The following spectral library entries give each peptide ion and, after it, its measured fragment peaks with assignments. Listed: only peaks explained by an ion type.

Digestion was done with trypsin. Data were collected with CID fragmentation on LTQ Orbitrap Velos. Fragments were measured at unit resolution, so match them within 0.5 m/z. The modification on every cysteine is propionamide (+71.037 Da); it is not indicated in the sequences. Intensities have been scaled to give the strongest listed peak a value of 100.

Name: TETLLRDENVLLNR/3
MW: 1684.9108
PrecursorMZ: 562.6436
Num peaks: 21
203.0 3 a_2
231.0 6 b_2
258.2 2 y_4++
289.1 3 y_2
402.3 18 y_3
403.2 3 y_3 13C
515.3 33 y_4
516.3 8 y_4 13C
527.9 10 b_9-H2O++
536.5 12 b_9++
577.5 20 b_10-H2O++
586.5 22 b_10++
614.3 5 y_5
615.4 2 y_5 13C
621.6 18 y_10++
634.1 11 b_11-H2O++
643.1 8 b_11++
678.1 14 y_11++
699.5 2 b_12++
719.7 9 y_12-H2O++
728.6 100 y_12++ or y_6
Certainty: firm